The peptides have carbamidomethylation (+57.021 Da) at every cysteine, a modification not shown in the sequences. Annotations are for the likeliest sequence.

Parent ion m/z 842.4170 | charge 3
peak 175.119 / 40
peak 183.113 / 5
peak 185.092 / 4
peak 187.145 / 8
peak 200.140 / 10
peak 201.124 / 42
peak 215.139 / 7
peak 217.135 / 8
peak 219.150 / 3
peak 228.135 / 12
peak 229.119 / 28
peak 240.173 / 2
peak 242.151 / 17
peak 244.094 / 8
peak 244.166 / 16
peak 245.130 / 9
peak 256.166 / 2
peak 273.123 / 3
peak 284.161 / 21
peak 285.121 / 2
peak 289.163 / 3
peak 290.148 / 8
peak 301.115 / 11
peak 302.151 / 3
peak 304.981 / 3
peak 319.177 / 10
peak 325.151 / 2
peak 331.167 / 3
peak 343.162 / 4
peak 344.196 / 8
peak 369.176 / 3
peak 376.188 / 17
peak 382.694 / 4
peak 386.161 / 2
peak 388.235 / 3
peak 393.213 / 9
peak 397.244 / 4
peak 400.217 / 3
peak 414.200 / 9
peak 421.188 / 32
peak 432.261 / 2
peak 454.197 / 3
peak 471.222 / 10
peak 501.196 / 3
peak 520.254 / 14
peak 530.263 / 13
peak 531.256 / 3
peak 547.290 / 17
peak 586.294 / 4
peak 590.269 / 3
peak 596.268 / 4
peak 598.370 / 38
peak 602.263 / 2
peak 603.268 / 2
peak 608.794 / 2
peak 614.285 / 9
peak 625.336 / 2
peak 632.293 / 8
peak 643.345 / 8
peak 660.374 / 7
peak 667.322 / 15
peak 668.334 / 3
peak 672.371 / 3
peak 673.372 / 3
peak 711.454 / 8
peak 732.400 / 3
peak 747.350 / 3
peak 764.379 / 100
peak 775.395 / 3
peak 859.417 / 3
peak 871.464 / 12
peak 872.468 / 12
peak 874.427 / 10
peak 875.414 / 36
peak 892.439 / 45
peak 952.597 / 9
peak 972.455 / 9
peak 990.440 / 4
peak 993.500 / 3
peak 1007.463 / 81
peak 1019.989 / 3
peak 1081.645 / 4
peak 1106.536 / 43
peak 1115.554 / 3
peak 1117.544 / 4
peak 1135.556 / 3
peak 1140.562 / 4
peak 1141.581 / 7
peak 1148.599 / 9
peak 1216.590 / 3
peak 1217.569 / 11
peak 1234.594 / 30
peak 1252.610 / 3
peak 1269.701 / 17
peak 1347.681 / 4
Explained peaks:
| m/z | ion |
|---|---|
| 175.119 | y1 |
| 290.148 | y2 |
| 421.188 | y3 |
| 520.254 | y4 |
| 667.322 | y5 |
| 764.379 | y6 |
| 382.694 | y6^2+ |
| 892.439 | y7 |
| 1007.463 | y8 |
| 1106.536 | y9 |
| 1234.594 | y10 |
| 1347.681 | y11 |
| 229.119 | b2 |
| 376.188 | b3 |
| 547.290 | b4 |
| 660.374 | b5 |
| 775.395 | b6 |
| 273.123 | y2-NH3 |
| 747.350 | y6-NH3 |
| 874.427 | y7-H2O |
| 875.414 | y7-NH3 |
| 990.440 | y8-NH3 |
| 1216.590 | y10-H2O |
| 1217.569 | y10-NH3 |
| 608.794 | y10-H2O^2+ |
| 1140.562 | y20-NH3^2+ |
| 530.263 | b4-NH3 |
| 643.345 | b5-NH3 |
| 859.417 | b7-NH3 |
| 201.124 | a2 |
| 187.145 | int. TL-CO |
| 200.140 | int. QV-CO |
| 215.139 | int. TL |
| 217.135 | int. PF-CO |
| 228.135 | int. QV |
| 242.151 | int. LQ |
| 244.094 | int. DQ |
| 245.130 | int. PF |
| 319.177 | int. FK[+43.0058] |
| 343.162 | int. QVD |
| 344.196 | int. PFV |
| 432.261 | int. LFK[+43.0058] |
| 471.222 | int. QVDQ |
| 590.269 | int. PFVMD |
Peptide call: DLFK[+43.0058]LDTGSGTLQVDQPFVMDR
Posterior probability: 90%
Calculated mass: 2524.2268 Da | Precursor error: +0.9 ppm | Cleavages seen: 16 of 21 | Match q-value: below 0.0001 | Protein: SHSP domain-containing protein (DPMN_013538, A0A9D4S2L9) | Location: 56-77 | Species: Dreissena polymorpha

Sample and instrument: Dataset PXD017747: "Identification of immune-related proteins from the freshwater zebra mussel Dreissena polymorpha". Species sampled: Dreissena polymorpha. The protease used was trypsin. Mass spectrometer: Q Exactive HF.